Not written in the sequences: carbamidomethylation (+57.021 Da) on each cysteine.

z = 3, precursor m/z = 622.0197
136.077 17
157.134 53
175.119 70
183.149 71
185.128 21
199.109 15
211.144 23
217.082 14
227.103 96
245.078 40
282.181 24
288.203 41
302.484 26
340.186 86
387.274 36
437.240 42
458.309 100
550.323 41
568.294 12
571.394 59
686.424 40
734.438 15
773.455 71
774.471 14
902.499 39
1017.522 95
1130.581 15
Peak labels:
157.134	a(2)
175.119	y(1)
183.149	internal PL-28
185.128	b(2)
199.109	internal PE-28
211.144	internal PL
217.082	internal ES
227.103	internal PE
245.078	internal DE
282.181	b(3)
288.203	y(2)
340.186	internal LPE
387.274	y(3)
437.240	internal PLPE
458.309	y(4)
550.323	internal PLPEI
571.394	y(5)
686.424	y(6)
734.438	b(7)
773.455	y(7)
902.499	y(8)
1017.522	y(9)
Peptide matches:
- IAPLPEIIDESDLAVLR | 0.99
PTMs: none
Calculated mass: 1863.0353 Da
Precursor error: +1.0 ppm
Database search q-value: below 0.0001
Observed mass: 1863.037 Da
Order taken from the database: I1-A2, L4-I7

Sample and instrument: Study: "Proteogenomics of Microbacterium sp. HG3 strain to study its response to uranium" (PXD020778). The sample analysed here came from Microbacterium sp. Sample conditions: strain: HG3. Enzyme used for proteolysis: trypsin. Spectra were acquired on Q Exactive HF.